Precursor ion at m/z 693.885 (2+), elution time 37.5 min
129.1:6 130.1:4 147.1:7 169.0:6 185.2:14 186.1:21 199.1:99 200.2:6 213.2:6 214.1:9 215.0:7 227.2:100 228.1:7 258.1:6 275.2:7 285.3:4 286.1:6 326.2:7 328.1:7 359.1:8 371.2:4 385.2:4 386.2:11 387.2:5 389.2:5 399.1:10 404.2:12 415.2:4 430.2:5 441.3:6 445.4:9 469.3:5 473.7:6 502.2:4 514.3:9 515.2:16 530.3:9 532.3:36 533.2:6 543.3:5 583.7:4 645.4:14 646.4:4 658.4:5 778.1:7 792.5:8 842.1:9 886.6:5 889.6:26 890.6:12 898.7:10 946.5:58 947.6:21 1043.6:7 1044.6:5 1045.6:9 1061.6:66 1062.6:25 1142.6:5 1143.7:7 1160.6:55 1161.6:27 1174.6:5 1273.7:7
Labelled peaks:
227.2 b2
199.1 a2
1061.6 y9
946.5 y8
1160.6 y10
532.3 y4
1161.6 y10 isotope
889.6 y7
1062.6 y9 isotope
947.6 y8 isotope
515.2 y4-NH3
645.4 y5
890.6 y7 isotope
404.2 y3
386.2 y3-H2O
445.4 y7 2+
514.3 y4-H2O
792.5 y6
275.2 y2
1273.7 y11
1043.6 y9-H2O
326.2 b3
147.1 y1
533.2 y4 isotope
441.3 b4
258.1 y2-NH3
129.1 y1-H2O
1044.6 y9-H2O isotope
1142.6 y10-H2O
646.4 y5 isotope
ID: ILVDGPFIQEQK [confident, 99%]
Modified residues: none
Elemental formula: C64H103N15O19
Intensity explained: 75%
Cleavages seen: 11 of 11
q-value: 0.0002
Protein match: Anaerobic ribonucleoside-triphosphate reductase-activating protein (Ccel_0703, B8I7S5)
Neutral mass: 1385.755 Da
Order taken from the database: none

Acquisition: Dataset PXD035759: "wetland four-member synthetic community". Conditions of this sample: organism: Ruminiclostridium cellulolyticum + Desulfovibrio vulgaris + Methanospirillum hungatei + Methanosaeta concilii; strain: H10 + Hildenborough + JF-1 + GP6; material: cells (quad-culture cell pellet); medium: modified VM medium with 10 g/L cellulose. The protease here was trypsin. Peptides were fragmented with HCD and the spectra were recorded on LTQ Orbitrap Elite. Fragment m/z values are accurate only to about 0.5.